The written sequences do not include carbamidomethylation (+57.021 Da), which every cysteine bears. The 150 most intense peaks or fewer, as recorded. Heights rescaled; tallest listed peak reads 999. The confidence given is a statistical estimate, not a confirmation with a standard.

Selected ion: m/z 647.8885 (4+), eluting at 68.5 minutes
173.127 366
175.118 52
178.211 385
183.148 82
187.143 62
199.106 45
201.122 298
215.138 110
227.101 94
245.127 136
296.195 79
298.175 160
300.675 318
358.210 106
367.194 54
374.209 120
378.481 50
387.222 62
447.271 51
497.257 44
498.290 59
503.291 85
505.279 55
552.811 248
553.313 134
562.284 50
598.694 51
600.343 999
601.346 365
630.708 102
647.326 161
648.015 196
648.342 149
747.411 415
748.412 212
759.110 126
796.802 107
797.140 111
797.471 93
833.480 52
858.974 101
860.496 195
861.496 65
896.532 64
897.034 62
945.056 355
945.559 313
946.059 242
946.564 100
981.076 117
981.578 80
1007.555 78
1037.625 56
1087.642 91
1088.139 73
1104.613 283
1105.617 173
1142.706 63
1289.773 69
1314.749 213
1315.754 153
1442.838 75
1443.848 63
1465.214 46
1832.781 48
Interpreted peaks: 175.118 -> y1, 503.291 -> y4, 600.343 -> y5, 300.675 -> y5²⁺, 747.411 -> y6, 374.209 -> y6²⁺, 860.496 -> y7, 1007.555 -> y8, 1104.613 -> y9, 552.811 -> y9²⁺, 1314.749 -> y11, 1442.838 -> y12, 896.532 -> y15²⁺, 945.056 -> y16²⁺, 1087.642 -> y19²⁺, 759.110 -> y20³⁺, 796.802 -> y21³⁺, 201.122 -> b2, 296.195 -> b3-H2O, 498.290 -> b5-H2O, 173.127 -> a2, 187.143 -> int. LT-CO, 215.138 -> int. LT, 245.127 -> int. PF, 358.210 -> int. LPF, 387.222 -> int. TTLA, 447.271 -> int. PHLV, 505.279 -> int. PFLF, 553.313 -> y9²⁺ M+1, 601.346 -> y5 M+1, 748.412 -> y6 M+1, 797.140 -> y21³⁺ M+1, 797.471 -> y21³⁺ M+2, 861.496 -> y7 M+1, 897.034 -> y15²⁺ M+1, 945.559 -> y16²⁺ M+1, 946.059 -> y16²⁺ M+2, 946.564 -> y16²⁺ M+3, 1088.139 -> y19²⁺ M+1, 1105.617 -> y9 M+1, 1315.754 -> y11 M+1, 1443.848 -> y12 M+1
Match: LSLTTLAPHLVKPLPFLFPLTNR
Estimated confidence: very high
Runners-up: none in contention
Monoisotopic mass: 2587.5254 Da
Precursor error: -0.2 ppm
Matched intensity: 77%
Cleavages seen: 14 of 22
Species: Mycolicibacterium smegmatis
Order not shown by the fragments: L1-S2, T5-A7, H9-V11, P13-L14, L20-N22

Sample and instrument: Sample species: Mycolicibacterium smegmatis. Sample conditions: material: cells; genotype: ApeB-FLAG; treatment: anhydrotetracycline induction; dose: 10 ng/mL anhydrotetracycline; time: stationary phase (24 h); medium: Middlebrook 7H9 with 0.2% glycerol and 0.05% Tween 80; extract: anti-FLAG immunoprecipitation eluate. Proteins were proteolysed with trypsin. Spectra from Orbitrap Fusion Lumos, fragmentation method HCD.